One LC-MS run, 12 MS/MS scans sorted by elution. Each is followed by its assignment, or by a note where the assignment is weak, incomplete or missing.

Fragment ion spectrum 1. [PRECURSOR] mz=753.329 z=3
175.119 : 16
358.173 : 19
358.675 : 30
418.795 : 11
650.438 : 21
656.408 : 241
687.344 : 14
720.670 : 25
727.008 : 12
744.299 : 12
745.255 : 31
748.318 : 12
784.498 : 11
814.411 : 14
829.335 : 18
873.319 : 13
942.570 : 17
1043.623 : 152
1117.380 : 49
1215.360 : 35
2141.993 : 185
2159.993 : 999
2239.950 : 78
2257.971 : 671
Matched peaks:
175.119 y1 +R
656.408 y6
784.498 y7 +K
942.570 y9 +GT
1043.623 y10 +T
1215.360 b9
745.255 b6-H3PO4
873.319 b7-H3PO4
1117.380 b9-H3PO4
720.670 precursor-H3PO4+++
2257.971 precursor
Best candidate: RDC(cam)ES(ph)DQEDTGTKPASLLR (90%)
Chemical formula: C86H145N28O39PS | Calculated mass: 2256.9682 Da | Matched intensity: 47% | Order taken from the database: R1-D9, G11-T12, P14-L18

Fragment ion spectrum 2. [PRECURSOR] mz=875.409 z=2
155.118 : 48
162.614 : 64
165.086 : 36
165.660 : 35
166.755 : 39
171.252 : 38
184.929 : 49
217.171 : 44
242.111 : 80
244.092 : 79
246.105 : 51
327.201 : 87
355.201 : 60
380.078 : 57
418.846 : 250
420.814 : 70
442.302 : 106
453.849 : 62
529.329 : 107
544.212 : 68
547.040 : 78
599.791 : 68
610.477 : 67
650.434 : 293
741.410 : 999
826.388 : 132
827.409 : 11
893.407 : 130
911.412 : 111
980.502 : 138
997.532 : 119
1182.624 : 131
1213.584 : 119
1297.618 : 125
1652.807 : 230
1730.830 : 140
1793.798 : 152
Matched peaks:
442.302 y4
529.329 y5 +S
741.410 y7 +PD
997.532 y9 +QQ
1182.624 y11 +GQ
1297.618 y12 +N(deam)
980.502 y9-NH3
242.111 b3-H3PO4
355.201 b4-H3PO4
911.412 b9-H3PO4
Best candidate: T(ph)ASIN(deam)GQQQPDSPVVK (90%)
Chemical formula: C70H117N20O30P | Calculated mass: 1748.7982 Da | Matched intensity: 44% | Order taken from the database: T1-I4, G6-Q7, P10-D11, P13-K16

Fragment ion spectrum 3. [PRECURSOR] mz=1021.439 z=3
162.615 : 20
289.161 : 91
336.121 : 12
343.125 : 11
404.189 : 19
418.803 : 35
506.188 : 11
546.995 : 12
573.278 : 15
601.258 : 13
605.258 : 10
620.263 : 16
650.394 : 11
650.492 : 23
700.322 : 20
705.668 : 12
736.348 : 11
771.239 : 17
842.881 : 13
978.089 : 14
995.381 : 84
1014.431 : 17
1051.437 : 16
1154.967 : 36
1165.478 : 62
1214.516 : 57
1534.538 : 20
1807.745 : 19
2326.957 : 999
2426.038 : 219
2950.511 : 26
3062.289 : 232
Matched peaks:
289.161 y2 +NR
404.189 y3 +D
620.263 y5 +TD
995.381 y8 +SQC(cam)
1051.437 y17++
2326.957 y20 +PAG
2426.038 y21 +V
336.121 b3 +YDG
736.348 b7
1154.967 y20-H2O++
506.188 b5-H2O
3062.289 precursor
Best candidate: YDGSTIVPAGHGSEYEEFKSQC(cam)TDDNR (90%)
Chemical formula: C128H188N36O50S | Calculated mass: 3061.2996 Da | Matched intensity: 80% | Order taken from the database: Y1-G3, S4-I6, P8-G10, H11-K19, S20-C22, T23-D24, N26-R27

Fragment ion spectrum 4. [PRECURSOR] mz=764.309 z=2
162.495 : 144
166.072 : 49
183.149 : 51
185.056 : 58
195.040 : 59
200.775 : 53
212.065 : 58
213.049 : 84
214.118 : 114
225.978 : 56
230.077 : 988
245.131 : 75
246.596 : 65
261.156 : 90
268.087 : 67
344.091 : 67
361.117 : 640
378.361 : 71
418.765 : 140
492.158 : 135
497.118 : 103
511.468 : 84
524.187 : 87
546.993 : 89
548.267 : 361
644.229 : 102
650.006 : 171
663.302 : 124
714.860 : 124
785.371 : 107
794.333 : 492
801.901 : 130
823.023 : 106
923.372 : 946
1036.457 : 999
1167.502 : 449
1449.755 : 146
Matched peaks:
261.156 y2 +NK
548.267 y5 +GTE
794.333 y7 +MD
923.372 y8 +E
1036.457 y9 +I
1167.502 y10 +M
230.077 b2 +DN
361.117 b3 +M
492.158 b4 +M
212.065 b2-H2O
213.049 b2-NH3
344.091 b3-NH3
245.131 internal-MI
Best candidate: DNMMIEMDGTENK (99%)
Chemical formula: C59H98N16O25S3 | Calculated mass: 1526.6051 Da | Matched intensity: 70% | Order taken from the database: D1-N2, M7-D8, G9-E11, N12-K13

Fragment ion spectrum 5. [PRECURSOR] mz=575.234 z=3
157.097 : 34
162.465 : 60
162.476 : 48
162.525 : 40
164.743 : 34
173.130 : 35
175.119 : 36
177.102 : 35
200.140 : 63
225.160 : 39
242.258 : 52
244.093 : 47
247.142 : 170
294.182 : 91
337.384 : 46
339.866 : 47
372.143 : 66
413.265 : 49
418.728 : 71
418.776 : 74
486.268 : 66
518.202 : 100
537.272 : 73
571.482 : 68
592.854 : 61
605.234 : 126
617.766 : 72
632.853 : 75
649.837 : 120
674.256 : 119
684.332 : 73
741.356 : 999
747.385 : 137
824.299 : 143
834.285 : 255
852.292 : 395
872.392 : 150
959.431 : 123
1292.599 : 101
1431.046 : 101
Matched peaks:
294.182 y2 +FK
537.272 y4 +NE
684.332 y5 +F
741.356 y6 +G
872.392 y7 +M
959.431 y8 +S
518.202 b4
605.234 b5 +S
852.292 b7 +C(cam)S
834.285 b7-H2O
824.299 a7
244.093 internal-NE
Best candidate: DRDMSC(cam)SMGFNEFK (99%)
Chemical formula: C70H106N20O25S3 | Calculated mass: 1722.6800 Da | Matched intensity: 57% | Order taken from the database: D1-M4, N11-E12, F13-K14

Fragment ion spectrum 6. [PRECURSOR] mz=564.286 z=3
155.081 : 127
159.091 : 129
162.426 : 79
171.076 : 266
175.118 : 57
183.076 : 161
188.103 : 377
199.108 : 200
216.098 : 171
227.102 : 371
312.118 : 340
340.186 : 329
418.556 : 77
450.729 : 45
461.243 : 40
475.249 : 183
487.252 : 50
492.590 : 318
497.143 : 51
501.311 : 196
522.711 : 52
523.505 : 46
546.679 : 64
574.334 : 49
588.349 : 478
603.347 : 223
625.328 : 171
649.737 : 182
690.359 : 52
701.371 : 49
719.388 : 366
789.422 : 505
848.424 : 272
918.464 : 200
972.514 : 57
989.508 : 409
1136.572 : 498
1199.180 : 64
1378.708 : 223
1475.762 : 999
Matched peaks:
475.249 y4
603.347 y5 +K
789.422 y6 +W
918.464 y7 +E
989.508 y8 +A
1136.572 y9 +F
625.328 y10++ +L
1378.708 y11 +E
1475.762 y12 +P
492.590 y12+++
216.098 b2 +NT
450.729 y7-H2O++
188.103 a2
199.108 internal-TP
227.102 internal-PE
340.186 internal-PEL
487.252 internal-PELF
159.091 imm W
Best candidate: NTPELFAEWKDNVK (99%)
Chemical formula: C77H115N19O24 | Calculated mass: 1689.8362 Da | Matched intensity: 63% | Order taken from the database: N1-T2, D11-K14

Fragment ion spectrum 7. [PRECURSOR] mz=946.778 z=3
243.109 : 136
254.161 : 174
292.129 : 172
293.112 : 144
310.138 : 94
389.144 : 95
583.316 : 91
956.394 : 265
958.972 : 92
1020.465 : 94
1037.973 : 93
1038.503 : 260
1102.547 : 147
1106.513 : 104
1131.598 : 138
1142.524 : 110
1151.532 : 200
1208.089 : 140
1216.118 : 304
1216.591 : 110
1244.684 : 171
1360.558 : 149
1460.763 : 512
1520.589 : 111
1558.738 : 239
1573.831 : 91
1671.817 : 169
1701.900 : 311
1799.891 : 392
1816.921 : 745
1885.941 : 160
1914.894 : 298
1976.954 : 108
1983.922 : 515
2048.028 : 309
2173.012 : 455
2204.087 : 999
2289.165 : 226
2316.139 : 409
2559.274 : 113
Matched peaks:
310.138 y2 +QY
254.161 b2 +RP
583.316 b5 +TVE
1558.738 b13
1671.817 b14 +L
1799.891 b15 +Q
1914.894 b16 +D
1037.973 b17++ +C(cam)
1151.532 b19++ +VQ
1208.089 b20++ +L
292.129 y2-H2O
293.112 y2-NH3
1131.598 b10-H3PO4
1244.684 b11-H3PO4
1460.763 b13-H3PO4
1573.831 b14-H3PO4
1701.900 b15-H3PO4
1816.921 b16-H3PO4
1976.954 b17-H3PO4
1038.503 b18-H3PO4++
2204.087 b19-H3PO4
1102.547 b19-H3PO4++
1142.524 b19-H2O++
1216.118 b21-H3PO4++
2559.274 b22-H3PO4
243.109 internal-NQ
Best candidate: RPTVESHRVS(ph)ITDLQDC(cam)VQLNQY (55%) or RPTVES(ph)HRVSITDLQDC(cam)VQLNQY (35%) or RPTVESHRVSIT(ph)DLQDC(cam)VQLNQY (5%)
The doubt is over which residue is modified.

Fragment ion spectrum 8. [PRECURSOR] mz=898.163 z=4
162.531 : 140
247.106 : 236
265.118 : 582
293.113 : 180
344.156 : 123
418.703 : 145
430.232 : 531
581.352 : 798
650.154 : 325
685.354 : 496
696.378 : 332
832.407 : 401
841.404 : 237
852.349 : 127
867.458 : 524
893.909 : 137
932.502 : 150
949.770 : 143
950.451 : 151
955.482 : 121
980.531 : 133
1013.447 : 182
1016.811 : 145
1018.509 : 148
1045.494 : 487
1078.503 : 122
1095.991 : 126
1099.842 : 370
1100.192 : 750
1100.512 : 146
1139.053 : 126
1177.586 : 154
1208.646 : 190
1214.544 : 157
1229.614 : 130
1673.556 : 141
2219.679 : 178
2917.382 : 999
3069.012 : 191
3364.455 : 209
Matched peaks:
581.352 y5
696.378 y6 +N(deam)
932.502 y8 +HV
841.404 y14++
1018.509 y17++ +QIL
1045.494 y27+++
1099.842 y28+++ +Y
293.113 b2 +EY
265.118 a2
893.909 precursor-NH3++++
Best candidate: EYYSEADASHC(cam)IQQILESVHHC(cam)HVN(deam)GIVHR (90%)
Chemical formula: C153H229N47O50S2 | Calculated mass: 3588.6263 Da | Matched intensity: 31% | Order taken from the database: E1-Y2, S4-Q13, Q14-L16, E17-C22, H23-V24, G26-R30

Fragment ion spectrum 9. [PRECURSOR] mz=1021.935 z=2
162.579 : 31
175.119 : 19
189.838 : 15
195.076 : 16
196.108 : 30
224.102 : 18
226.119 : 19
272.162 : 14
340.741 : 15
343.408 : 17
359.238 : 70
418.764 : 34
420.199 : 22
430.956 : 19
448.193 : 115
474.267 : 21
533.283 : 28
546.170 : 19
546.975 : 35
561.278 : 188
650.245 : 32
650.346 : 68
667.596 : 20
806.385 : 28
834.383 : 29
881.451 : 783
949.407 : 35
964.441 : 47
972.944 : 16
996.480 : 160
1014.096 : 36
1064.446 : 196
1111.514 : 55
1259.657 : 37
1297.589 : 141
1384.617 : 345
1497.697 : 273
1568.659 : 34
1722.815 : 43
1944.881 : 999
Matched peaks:
175.119 y1 +R
359.238 y3 +IA
474.267 y4 +D
881.451 y7 +PFY
996.480 y8 +D
1111.514 y9 +D
1297.589 y10 +W
1384.617 y11 +S
1497.697 y12 +L
546.170 b5
224.102 b3-H3PO4
448.193 b5-H3PO4
561.278 b6-H3PO4
834.383 b8-H3PO4
949.407 b9-H3PO4
1064.446 b10-H3PO4
972.944 precursor-H3PO4++
Best candidate: GS(ph)PSHLSWDDPFYDIAR (55%) or GSPS(ph)HLSWDDPFYDIAR (40%)
The doubt is over which residue is modified.

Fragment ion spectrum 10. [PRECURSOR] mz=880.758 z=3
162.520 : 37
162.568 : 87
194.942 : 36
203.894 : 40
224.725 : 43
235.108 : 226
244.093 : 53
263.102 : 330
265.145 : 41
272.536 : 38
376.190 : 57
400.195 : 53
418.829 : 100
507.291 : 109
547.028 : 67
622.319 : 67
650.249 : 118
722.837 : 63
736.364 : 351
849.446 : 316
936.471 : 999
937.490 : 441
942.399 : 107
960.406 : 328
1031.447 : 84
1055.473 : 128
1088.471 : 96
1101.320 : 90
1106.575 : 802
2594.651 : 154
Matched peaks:
507.291 y4
622.319 y5 +D
736.364 y6 +N
849.446 y7 +L
936.471 y8 +S
1106.575 y10 +GI
263.102 b2 +DF
376.190 b3 +I
960.406 b9
942.399 b9-H2O
1055.473 b10-H2O
235.108 a2
244.093 internal-DAG
Best candidate: DFIGDTHSSIFDAGAGISLNDNFVK (90%)
Chemical formula: C117H174N30O40 | Calculated mass: 2639.2504 Da | Matched intensity: 71% | Order taken from the database: D1-F2, G4-S9, I10-A15, G16-I17, N22-K25

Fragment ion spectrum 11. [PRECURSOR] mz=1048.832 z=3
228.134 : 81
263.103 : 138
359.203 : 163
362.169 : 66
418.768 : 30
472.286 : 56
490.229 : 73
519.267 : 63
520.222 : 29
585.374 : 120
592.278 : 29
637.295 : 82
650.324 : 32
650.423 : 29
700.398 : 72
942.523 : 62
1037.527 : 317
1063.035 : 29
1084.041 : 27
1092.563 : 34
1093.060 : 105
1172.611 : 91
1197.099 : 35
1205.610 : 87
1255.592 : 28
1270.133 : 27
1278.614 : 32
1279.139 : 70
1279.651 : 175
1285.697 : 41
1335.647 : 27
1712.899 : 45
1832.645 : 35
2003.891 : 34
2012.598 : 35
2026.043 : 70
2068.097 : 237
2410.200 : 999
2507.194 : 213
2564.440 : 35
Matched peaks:
359.203 y3 +PSR
472.286 y4 +L
585.374 y5 +L
700.398 y6 +D
942.523 y8 +LE
1172.611 y10 +TE
1285.697 y11 +L
1084.041 y18++
263.103 b2 +FD
362.169 b3 +V
490.229 b4 +Q
637.295 b5 +F
228.134 y4-NH3++
1712.899 y15-H3PO4
1092.563 y19-H3PO4++
2410.200 y21-H3PO4
1205.610 y21-H3PO4++
1279.139 y22-H3PO4++
1279.651 y22-H3PO4++ M+1
Best candidate: FDVQFPEN(deam)GWIS(ph)TEKLTELEDLLPSR (90%)
Chemical formula: C139H211N32O49P | Calculated mass: 3143.4740 Da | Matched intensity: 63% | Order taken from the database: F1-D2, P6-N8, G9-K15, T17-E18, L19-E20, P24-R26

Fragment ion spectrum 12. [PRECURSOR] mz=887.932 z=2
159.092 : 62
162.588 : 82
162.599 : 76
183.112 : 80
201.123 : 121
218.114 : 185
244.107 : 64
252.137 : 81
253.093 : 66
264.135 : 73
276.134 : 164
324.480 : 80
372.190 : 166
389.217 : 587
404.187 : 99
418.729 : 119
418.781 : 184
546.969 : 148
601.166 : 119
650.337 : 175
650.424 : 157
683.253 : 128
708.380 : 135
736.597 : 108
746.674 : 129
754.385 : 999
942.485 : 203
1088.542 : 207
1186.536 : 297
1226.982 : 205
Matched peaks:
218.114 y2 +AQ
404.187 y3 +W
754.385 y7
1186.536 y11
276.134 b2 +QF
389.217 b3 +L
1088.542 y11-H3PO4
372.190 b3-NH3
183.112 internal-IS-H2O
201.123 internal-IS
244.107 internal-GW
159.092 imm W
Best candidate: QFLISPPAS(ph)PPVGWAQ (65%) or QFLIS(ph)PPASPPVGWAQ (15%)
The doubt is over which residue is modified.

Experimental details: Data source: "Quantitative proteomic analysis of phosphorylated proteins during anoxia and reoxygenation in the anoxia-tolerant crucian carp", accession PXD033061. The sample analysed here came from Carassius carassius. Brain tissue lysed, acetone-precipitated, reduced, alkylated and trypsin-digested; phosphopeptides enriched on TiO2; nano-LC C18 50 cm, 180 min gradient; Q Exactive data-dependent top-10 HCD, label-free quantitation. Conditions of this sample: material: brain; extract: phosphopeptides (TiO2 enrichment). The protein sample was treated with trypsin for digestion. The peptides were measured on Q Exactive.